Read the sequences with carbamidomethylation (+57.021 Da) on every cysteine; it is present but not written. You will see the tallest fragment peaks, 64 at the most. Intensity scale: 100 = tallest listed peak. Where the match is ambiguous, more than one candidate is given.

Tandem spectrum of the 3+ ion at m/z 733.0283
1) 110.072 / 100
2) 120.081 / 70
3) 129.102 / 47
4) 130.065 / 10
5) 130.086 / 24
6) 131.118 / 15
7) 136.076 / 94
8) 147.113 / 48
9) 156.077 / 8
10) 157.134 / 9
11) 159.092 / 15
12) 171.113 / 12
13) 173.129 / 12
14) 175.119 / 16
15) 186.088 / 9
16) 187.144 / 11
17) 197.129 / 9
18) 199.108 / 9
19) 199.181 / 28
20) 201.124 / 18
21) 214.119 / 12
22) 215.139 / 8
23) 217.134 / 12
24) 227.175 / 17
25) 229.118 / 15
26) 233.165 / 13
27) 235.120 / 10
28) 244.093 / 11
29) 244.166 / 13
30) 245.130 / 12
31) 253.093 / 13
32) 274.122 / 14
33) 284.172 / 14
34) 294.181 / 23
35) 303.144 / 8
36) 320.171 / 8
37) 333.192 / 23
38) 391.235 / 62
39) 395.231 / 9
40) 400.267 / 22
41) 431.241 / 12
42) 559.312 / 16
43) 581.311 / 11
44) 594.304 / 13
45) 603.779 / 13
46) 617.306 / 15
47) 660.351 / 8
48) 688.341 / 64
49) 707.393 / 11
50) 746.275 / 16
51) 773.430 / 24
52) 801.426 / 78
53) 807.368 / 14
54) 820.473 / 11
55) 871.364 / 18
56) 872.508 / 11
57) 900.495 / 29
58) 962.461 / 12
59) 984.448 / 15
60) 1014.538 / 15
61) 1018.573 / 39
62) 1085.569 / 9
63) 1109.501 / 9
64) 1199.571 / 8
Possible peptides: {"YRPAEAIVNAQIDM(+15.99)FEWK": "very strong, 99%"}
Modified residues: oxidation on M14
Precursor error: -2.0 ppm
Bond coverage: 11 of 17
Residues the ladder does not order: Y1-R2, P3-E5, D13-E16
Annotated peaks: [(120.08, "F immonium"), (129.10, "y(1)-H2O"), (130.09, "y(1)-NH3"), (136.08, "Y immonium"), (147.11, "y(1)"), (159.09, "W immonium"), (303.14, "b(2)-NH3"), (320.17, "b(2)"), (333.19, "y(2)"), (617.31, "b(5)"), (660.35, "a(6)"), (688.34, "b(6)"), (773.43, "a(7)"), (801.43, "b(7)"), (807.37, "y(6)-CH4SO"), (871.36, "y(6)"), (900.50, "b(8)"), (984.45, "y(7)"), (1014.54, "b(9)"), (1085.57, "b(10)")]

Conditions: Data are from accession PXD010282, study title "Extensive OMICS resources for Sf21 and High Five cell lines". The study covers Spodoptera frugiperda and Trichoplusia ni. Experimental condition: strain: Sf21; material: cells; extract: tryptic peptides, high pH reversed-phase prefractionated; method: MaxQuant Andromeda peak list, HCD FTMS. Enzyme: trypsin. Fragment m/z values are singly charged equivalents where a charge could be assigned, and as recorded otherwise.